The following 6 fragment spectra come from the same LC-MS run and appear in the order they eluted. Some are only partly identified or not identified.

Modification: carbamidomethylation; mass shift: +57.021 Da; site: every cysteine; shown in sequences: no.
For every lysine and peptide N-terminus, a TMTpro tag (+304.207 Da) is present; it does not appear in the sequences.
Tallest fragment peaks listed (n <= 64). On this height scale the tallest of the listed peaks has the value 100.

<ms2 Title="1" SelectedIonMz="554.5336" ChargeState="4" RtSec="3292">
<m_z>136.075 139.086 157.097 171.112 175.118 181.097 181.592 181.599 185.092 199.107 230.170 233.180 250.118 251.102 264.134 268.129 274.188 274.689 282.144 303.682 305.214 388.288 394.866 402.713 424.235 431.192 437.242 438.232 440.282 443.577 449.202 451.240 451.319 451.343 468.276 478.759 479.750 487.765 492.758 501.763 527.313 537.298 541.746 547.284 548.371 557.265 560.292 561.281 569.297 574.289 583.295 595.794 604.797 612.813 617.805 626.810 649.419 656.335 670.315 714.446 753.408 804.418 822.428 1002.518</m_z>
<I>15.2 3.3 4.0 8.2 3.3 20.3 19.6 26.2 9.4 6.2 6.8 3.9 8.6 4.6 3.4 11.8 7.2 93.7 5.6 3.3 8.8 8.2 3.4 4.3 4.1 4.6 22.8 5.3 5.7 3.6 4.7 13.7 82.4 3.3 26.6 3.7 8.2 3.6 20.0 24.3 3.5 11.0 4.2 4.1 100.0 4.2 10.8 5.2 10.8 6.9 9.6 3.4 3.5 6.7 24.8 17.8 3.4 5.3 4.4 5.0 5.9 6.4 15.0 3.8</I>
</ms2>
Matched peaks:
451.319 y1
548.371 y2
274.689 y2^2+
649.419 y3
468.276 b1
753.408 b4
537.298 b2-H2O
822.428 b5-H3PO4
440.282 a1
527.313 a2
157.097 int. SP-CO
171.112 int. PT-CO
181.097 int. PT-H2O
185.092 int. SP
199.107 int. PT
251.102 int. YS
449.202 int. PTYS
136.075 immonium Y
305.214 intact tag
Suggested sequence: YSPTS(ph)PTYSPTTPK (0.50) / YSPTSPTYS(ph)PTTPK (0.25) / another sequence or form (0.25)
Too few site-determining ions to place the modification firmly.

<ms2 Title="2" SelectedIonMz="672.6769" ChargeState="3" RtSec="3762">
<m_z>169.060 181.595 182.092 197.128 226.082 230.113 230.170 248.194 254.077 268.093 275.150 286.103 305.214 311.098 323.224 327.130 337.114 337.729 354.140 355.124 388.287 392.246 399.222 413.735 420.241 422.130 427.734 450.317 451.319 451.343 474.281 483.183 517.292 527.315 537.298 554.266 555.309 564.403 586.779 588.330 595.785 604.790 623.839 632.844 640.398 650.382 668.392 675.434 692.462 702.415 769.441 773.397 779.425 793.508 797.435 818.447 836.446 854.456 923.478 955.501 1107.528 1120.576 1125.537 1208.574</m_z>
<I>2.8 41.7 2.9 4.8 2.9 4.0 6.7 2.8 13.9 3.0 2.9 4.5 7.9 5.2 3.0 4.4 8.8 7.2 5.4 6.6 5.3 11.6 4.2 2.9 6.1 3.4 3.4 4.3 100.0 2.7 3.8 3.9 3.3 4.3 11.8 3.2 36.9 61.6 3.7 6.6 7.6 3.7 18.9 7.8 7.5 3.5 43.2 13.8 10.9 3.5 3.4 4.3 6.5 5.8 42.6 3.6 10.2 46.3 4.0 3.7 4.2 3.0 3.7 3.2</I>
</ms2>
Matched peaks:
451.319 y1
564.403 y2
692.462 y3
793.508 y4
392.246 b1
555.309 b2
668.392 b3
797.435 b4
854.456 b5
675.434 y3-NH3
537.298 b2-H2O
650.382 b3-H2O
779.425 b4-H2O
836.446 b5-H2O
923.478 b6-H2O
1125.537 b8-H3PO4
527.315 a2
640.398 a3
769.441 a4
230.113 int. TQ
305.214 intact tag
Suggested sequence: SYLEGSS(ph)DTQLK (0.60) / SYLEGS(ph)SDTQLK (0.35)
Too few site-determining ions to place the modification firmly.
Protein: Probable ATP-dependent RNA helicase DDX20 (Ddx20, Q9JJY4)

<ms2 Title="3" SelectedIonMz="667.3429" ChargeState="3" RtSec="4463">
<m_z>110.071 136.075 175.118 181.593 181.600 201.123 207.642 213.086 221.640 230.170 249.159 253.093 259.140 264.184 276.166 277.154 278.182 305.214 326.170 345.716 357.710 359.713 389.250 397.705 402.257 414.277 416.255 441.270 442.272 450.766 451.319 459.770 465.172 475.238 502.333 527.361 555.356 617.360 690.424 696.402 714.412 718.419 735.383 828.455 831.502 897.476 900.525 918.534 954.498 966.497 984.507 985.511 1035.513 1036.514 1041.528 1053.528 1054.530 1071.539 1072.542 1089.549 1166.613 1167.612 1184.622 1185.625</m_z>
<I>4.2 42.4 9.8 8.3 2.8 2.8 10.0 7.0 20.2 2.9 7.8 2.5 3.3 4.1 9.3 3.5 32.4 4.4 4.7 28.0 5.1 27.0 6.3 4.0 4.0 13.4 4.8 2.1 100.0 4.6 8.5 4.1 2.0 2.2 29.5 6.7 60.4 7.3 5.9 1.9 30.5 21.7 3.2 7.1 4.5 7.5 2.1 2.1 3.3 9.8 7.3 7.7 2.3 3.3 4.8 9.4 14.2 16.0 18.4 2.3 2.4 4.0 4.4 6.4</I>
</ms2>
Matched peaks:
175.118 y1
276.166 y2
389.250 y3
502.333 y4
617.360 y5
714.412 y6
357.710 y6^2+
828.455 y7
442.272 b1
221.640 b1^2+
555.356 b2
278.182 b2^2+
718.419 b3
359.713 b3^2+
831.502 b4
416.255 b4^2+
918.534 b5
459.770 b5^2+
259.140 y2-NH3
696.402 y6-H2O
897.476 y8-H3PO4
984.507 y9-H3PO4
1071.539 y10-H3PO4
1184.622 y11-H3PO4
900.525 b5-H2O
450.766 b5-H2O^2+
414.277 a1
527.361 a2
690.424 a3
201.123 int. IS
213.086 int. PD
249.159 int. LY-CO
277.154 int. LY
326.170 int. PDL
110.071 immonium H
136.075 immonium Y
305.214 intact tag
985.511 y9-H3PO4 13C
1072.542 y10-H3PO4 13C
Suggested sequence: HLYISSS(ph)NPDLITR (0.85) / HLYISS(ph)SNPDLITR (0.10)
Too few site-determining ions to place the modification firmly.
Precursor mass error: -1.6 ppm; Intensity explained: 79%; Protein: Tyrosine-protein phosphatase non-receptor type 21 (Ptpn21, Q62136); Order not fixed by the main ion series: S6-S7

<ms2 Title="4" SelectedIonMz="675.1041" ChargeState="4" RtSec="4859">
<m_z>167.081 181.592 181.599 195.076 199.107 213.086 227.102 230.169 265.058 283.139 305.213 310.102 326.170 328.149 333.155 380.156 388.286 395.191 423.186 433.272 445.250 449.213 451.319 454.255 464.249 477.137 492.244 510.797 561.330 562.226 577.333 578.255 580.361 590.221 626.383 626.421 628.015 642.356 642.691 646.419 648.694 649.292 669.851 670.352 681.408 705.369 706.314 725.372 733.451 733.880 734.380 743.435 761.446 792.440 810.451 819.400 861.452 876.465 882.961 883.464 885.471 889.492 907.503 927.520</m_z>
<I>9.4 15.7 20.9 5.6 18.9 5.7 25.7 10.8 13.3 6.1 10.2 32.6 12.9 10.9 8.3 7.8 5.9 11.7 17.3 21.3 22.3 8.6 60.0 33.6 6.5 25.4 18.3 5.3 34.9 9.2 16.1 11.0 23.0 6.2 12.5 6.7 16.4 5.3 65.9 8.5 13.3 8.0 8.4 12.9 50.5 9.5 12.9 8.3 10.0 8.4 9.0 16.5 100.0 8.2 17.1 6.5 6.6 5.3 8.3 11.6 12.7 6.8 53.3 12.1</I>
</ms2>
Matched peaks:
451.319 y1
580.361 y2
681.408 y3
810.451 y4
907.503 y5
454.255 y5^2+
510.797 y6^2+
433.272 b1
561.330 b2
761.446 b4
792.440 y4-H2O
889.492 y5-H2O
445.250 y5-H2O^2+
743.435 b4-H2O
927.520 b6-H3PO4
646.419 a3
733.451 a4
199.107 int. PE-CO
227.102 int. PE
265.058 int. PS(ph)
283.139 int. PGQ
328.149 int. PET
305.213 intact tag
Suggested sequence: QQLSPS(ph)PGQEAGILPETEK (0.95) / QQLS(ph)PSPGQEAGILPETEK (0.05)
Too few site-determining ions to place the modification firmly.
Precursor mass error: -1.7 ppm; Intensity explained: 52%; Protein: Cytoplasmic polyadenylation element-binding protein 4 (Cpeb4, Q7TN98); Order not fixed by the main ion series: L3-S4, P5-I13

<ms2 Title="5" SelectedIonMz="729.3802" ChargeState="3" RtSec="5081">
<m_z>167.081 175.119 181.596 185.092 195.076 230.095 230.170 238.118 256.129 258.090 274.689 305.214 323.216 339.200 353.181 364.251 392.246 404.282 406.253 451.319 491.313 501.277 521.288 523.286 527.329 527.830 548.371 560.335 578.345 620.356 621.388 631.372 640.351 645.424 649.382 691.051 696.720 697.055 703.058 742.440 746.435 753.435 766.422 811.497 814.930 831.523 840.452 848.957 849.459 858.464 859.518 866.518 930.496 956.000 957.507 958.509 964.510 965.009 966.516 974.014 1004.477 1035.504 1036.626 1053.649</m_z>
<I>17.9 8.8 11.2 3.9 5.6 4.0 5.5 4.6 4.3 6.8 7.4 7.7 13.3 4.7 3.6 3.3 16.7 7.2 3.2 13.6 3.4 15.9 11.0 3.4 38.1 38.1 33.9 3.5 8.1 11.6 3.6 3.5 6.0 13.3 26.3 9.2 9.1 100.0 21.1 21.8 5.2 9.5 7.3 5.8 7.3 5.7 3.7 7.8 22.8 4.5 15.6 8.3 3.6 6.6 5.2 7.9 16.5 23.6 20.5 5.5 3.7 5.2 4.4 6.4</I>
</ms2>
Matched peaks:
175.119 y1
501.277 y4
1053.649 y9
527.329 y9^2+
392.246 b1
640.351 y5-NH3
753.435 y6-NH3
866.518 y7-NH3
1036.626 y9-NH3
848.957 y16-H3PO4^2+
1035.504 b8-H3PO4
364.251 a1
696.720 parent-H3PO4^3+
305.214 intact tag
527.830 y9^2+ 13C
Suggested sequence: SPS(ph)FGTGDGLLLRPQTR (0.70) / SPSFGT(ph)GDGLLLRPQTR (0.15)
Too few site-determining ions to place the modification firmly.
Protein: Rho guanine nucleotide exchange factor 17 (Arhgef17, Q80U35)

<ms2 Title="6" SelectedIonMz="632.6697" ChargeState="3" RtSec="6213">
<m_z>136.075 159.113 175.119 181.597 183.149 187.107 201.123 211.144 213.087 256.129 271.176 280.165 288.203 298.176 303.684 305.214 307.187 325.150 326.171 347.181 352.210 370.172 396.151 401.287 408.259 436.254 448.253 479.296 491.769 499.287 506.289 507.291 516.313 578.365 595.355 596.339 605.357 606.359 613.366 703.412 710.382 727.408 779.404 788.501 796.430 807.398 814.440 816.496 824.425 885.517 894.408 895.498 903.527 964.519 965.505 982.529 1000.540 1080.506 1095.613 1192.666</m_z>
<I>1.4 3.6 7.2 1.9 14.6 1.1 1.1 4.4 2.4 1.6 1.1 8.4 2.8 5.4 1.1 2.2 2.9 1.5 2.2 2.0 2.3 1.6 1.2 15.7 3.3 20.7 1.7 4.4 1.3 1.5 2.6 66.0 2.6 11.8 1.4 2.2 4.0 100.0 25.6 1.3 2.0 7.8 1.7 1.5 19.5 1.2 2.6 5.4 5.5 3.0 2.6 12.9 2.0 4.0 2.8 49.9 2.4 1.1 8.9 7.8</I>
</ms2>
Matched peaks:
175.119 y1
288.203 y2
401.287 y3
516.313 y4
613.366 y5
307.187 y5^2+
727.408 y6
894.408 y7
1080.506 y9
436.254 b1
507.291 b2
606.359 b3
703.412 b4
816.496 b5
903.527 b6
271.176 y2-NH3
499.287 y4-NH3
595.355 y5-H2O
596.339 y5-NH3
710.382 y6-NH3
796.430 y7-H3PO4
895.498 y8-H3PO4
448.253 y8-H3PO4^2+
982.529 y9-H3PO4
491.769 y9-H3PO4^2+
1095.613 y10-H3PO4
1192.666 y11-H3PO4
885.517 b6-H2O
408.259 a1
479.296 a2
578.365 a3
788.501 a5
159.113 int. SV-CO
183.149 int. PI-CO
187.107 int. SV
201.123 int. IS
211.144 int. PI
213.087 int. PD
280.165 int. PIS-H2O
298.176 int. PIS
326.171 int. PDL
305.214 intact tag
Suggested sequence: MAVPISVS(ph)NPDLLR (0.99)
Precursor mass error: -2.1 ppm; Intensity explained: 91%; Protein: Acetyl-CoA carboxylase 2 (Acacb, E9Q4Z2); Order not fixed by the main ion series: none

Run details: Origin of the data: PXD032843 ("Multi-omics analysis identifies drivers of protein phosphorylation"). Source organism: Mus musculus. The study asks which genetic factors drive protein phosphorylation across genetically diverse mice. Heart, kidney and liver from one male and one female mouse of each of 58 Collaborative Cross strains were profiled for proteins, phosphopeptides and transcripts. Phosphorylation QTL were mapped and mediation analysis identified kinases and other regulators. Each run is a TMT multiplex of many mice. The sample: strain: Collaborative Cross strains (mixed in multiplex); material: heart; treatment: fasted 6 hours; extract: Fe-NTA phosphopeptide enrichment; multiplexed samples: male and female mice of 58 Collaborative Cross strains plus pooled reference. The proteins had been digested by trypsin. For these spectra the fragmentation method was HCD.